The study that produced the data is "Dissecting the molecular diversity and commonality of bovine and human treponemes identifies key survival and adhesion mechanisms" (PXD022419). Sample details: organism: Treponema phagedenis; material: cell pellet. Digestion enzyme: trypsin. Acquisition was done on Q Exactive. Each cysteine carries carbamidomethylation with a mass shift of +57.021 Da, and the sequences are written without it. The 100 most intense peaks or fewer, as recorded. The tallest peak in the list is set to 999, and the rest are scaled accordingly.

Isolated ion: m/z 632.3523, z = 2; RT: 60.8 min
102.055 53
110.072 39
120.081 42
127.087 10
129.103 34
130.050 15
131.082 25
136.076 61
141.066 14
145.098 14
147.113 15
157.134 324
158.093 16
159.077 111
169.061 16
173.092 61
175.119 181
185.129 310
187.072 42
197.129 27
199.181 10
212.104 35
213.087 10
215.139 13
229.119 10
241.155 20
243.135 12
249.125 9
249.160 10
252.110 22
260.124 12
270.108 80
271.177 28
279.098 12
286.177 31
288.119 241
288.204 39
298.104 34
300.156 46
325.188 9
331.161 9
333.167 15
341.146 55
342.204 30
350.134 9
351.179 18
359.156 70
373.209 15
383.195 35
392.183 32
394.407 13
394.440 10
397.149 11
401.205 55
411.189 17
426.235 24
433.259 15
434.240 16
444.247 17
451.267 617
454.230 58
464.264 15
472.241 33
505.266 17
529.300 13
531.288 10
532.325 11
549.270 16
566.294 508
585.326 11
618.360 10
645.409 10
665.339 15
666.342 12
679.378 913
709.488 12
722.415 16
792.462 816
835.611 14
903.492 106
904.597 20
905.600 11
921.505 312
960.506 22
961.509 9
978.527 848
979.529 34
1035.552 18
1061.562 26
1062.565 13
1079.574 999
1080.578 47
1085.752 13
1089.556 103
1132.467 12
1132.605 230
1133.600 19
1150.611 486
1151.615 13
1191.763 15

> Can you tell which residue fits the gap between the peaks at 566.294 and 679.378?
The gap amounts to 113.084; the matching residue is leucine or isoleucine (L/I) at residue mass 113.084.

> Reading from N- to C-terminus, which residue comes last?
That is arginine (R).

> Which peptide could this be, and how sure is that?
* IATGEIIDYLR, near certain

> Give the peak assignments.
y1 175.12
y2 288.20
y3 451.27
y4 566.29
y5 679.38
y6 792.46
y7 921.51
y8 978.53
y9 1079.57
y10 1150.61
b2 185.13
b3 286.18
b5 472.24
b6 585.33
y1-17 158.09
y2-17 271.18
y3-18 433.26
y3-17 434.24
y4-17 549.27
y7-18 903.49
y9-18 1061.56
y9-18^2 531.29
y10-18 1132.61
b4-18 325.19
b5-18 454.23
a2 157.13
a5 444.25
TG-28 internal 131.08
TG-18 internal 141.07
AT-28 internal 145.10
TG internal 159.08
GE-18 internal 169.06
AT internal 173.09
GE internal 187.07
EI-28 internal 215.14
ID internal 229.12
EI internal 243.14
TGE-18 internal 270.11
DY internal 279.10
TGE internal 288.12
GEI internal 300.16
IID internal 342.20
ATGE internal 359.16
IDY internal 392.18
TGEI internal 401.21
IIDY internal 505.27
immonium E 102.06
immonium Y 136.08
y8 iso1 979.53
y9-18 iso1 1062.57
y9 iso1 1080.58
y10-18 iso1 1133.60
y10 iso1 1151.62

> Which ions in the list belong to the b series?
b2, b3, b5 and b6.